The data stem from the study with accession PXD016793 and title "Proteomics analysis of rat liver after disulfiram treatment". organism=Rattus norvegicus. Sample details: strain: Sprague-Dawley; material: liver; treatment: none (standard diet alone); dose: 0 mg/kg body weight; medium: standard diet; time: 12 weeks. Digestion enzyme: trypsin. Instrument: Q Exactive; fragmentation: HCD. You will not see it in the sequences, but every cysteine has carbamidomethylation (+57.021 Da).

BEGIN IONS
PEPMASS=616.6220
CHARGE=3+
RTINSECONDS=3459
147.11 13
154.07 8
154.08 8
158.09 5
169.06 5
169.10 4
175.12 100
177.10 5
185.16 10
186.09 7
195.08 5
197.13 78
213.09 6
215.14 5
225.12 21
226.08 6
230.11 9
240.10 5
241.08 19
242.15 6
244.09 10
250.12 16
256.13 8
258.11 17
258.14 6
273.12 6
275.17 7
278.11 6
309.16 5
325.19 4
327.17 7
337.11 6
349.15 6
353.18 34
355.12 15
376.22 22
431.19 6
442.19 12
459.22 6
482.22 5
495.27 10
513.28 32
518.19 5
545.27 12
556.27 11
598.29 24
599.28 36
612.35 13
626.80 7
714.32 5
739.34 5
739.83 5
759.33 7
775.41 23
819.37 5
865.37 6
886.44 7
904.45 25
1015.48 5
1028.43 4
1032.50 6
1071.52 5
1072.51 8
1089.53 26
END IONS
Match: (-18.01)-EIQENYGQEYVHTQK (prob. 65%)
What each peak is: 147.11: y1+; 158.09: internal GQ-CO; 186.09: internal GQ; 197.13: a2+; 225.12: b2+; 226.08: internal EN-H2O; 230.11: internal TQ; 240.10: internal QE-H2O; 242.15: internal IQ; 244.09: internal EN; 250.12: internal NY-CO; 258.11: internal QE; 258.14: y2-NH3+; 275.17: y2+; 278.11: internal NY; 325.19: a3+; 349.15: internal YGQ; 353.18: b3+; 376.22: y3+; 482.22: b4+; 495.27: y4-H2O+; 513.28: y4+; 545.27: y9++; 612.35: y5+; 626.80: y10++; 739.34: y12-H2O++; 739.83: y12-NH3++; 759.33: b6+; 775.41: y6+; 886.44: y7-H2O+; 904.45: y7+; 1015.48: y8-NH3+; 1032.50: y8+; 1071.52: y9-H2O+; 1072.51: y9-NH3+; 1089.53: y9+